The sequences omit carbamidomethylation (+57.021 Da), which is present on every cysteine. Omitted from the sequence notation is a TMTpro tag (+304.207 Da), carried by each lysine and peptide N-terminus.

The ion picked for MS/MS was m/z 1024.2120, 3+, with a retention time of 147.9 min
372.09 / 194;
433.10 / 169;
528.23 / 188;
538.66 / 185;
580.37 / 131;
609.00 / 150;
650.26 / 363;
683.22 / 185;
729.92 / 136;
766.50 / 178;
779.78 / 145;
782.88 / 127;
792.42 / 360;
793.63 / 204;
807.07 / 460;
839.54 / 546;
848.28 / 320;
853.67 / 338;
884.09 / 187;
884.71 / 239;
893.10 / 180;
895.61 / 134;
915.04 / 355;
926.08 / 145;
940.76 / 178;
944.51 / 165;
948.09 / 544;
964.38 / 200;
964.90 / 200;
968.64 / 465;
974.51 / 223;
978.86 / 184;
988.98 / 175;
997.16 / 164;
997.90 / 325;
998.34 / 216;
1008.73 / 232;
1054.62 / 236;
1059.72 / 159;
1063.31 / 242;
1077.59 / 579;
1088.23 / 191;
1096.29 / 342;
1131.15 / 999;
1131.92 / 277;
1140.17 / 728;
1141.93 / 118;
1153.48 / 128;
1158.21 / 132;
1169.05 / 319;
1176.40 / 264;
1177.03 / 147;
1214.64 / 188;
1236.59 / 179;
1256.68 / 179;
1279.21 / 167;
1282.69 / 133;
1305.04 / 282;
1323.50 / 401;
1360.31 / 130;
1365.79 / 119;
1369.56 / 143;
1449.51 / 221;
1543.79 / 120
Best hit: SHEILGISDPQTLAQVLTAGVQSSLSD, probability 0.99
Molecular formula: C126[13C]7H221N33[15N]2O47 | Calculated monoisotopic mass: 3069.6155 Da | Intensity explained: 37% | Backbone bonds with an ion: 11 of 26 | Source protein: Retinol-binding protein 3 (Rbp3, P49194) | Measured neutral mass: 3069.614 Da | Order not shown by the fragments: S1-I7, S8-D9, P10-L13, T18-A19, V21-Q22, L25-D27
Peak labels: 792.42 y_8+ | 839.54 b_13-H2O++ | 848.28 b_13++ | 884.09 b_14++ | 948.09 b_15++ | 964.38 y_10+ | 997.90 b_16++ | 1054.62 b_7+ | 1077.59 y_11+ | 1131.15 b_19-H2O++ | 1140.17 b_19++ | 1169.05 b_20++ | 1256.68 b_9+ | 1282.69 b_22++ | 1360.31 b_24-H2O++ | 1369.56 b_24++

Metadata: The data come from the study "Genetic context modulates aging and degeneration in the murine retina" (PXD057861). The sample under study is from Mus musculus. Digest: trypsin. MS instrument: Orbitrap Eclipse | fragmentation: CID. Fragment masses are of low resolution, good to about 0.5 m/z.